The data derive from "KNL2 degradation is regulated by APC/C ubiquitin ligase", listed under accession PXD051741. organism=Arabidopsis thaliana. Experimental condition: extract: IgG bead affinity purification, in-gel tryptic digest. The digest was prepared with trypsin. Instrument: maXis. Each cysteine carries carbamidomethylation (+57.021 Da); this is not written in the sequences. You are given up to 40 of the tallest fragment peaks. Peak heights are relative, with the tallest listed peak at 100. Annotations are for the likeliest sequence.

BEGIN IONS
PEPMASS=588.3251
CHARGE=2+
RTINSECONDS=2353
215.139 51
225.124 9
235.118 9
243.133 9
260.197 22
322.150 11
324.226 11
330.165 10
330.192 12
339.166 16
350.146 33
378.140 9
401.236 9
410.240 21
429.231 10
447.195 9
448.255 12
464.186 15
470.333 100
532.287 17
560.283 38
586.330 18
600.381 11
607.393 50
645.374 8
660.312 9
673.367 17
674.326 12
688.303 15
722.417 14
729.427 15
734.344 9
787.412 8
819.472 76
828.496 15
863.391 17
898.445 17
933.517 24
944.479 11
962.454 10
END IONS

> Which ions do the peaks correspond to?
260.197 -> y2+ | 470.333 -> y4+ | 607.393 -> y5+ | 722.417 -> y6+ | 819.472 -> y7+ | 410.240 -> y7++ | 933.517 -> y8+ | 243.133 -> b2+ | 401.236 -> y7-H2O++ | 225.124 -> b2-H2O+ | 339.166 -> b3-H2O+ | 688.303 -> b6-H2O+ | 898.445 -> b8-H2O+ | 215.139 -> a2+ | 235.118 -> int(HP) | 324.226 -> int(PII) | 350.146 -> int(PDH) | 447.195 -> int(PDHP) | 464.186 -> int(NPDH) | 560.283 -> int(PDHPI) | 673.367 -> int(PDHPII)

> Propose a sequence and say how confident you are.
EINPDHPIIK (99%)